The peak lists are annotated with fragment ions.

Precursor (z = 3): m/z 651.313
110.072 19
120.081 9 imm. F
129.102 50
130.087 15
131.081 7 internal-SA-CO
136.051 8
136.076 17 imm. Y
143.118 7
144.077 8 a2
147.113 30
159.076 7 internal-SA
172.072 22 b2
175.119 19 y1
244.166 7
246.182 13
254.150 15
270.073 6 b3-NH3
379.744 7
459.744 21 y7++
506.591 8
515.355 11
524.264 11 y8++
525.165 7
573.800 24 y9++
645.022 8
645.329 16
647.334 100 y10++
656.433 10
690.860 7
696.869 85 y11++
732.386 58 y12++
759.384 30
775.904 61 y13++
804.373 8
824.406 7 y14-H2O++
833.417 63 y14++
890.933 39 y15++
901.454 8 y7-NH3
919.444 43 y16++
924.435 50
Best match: NGDDSAVFVEPTRYPER, probability 99%
Modifications: none | Formula: C84H126N24O30 | Share of listed intensity explained: 66% | Bonds covered: 11 of 16 | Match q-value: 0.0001 | Protein: Elongation factor Tu, domain 2 (MMP0738, Q6LZ91) | Residues: 35-51 | Species: Methanococcus maripaludis | Order taken from the database: P11-E16

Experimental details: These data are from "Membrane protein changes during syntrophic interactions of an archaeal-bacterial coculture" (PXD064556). The study covers Nitratidesulfovibrio vulgaris str. Hildenborough and Methanococcus maripaludis S2. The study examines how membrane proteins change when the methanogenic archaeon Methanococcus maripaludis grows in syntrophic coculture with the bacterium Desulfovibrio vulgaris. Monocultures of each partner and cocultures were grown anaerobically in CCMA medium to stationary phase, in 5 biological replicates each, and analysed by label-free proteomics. Recorded for this sample: treatment: monoculture; material: whole cells; medium: CCMA medium, anaerobic, 37 °C; time: stationary phase. Peptides were generated by digestion with trypsin. Note that the data were acquired on Orbitrap Exploris 480 with HCD fragmentation.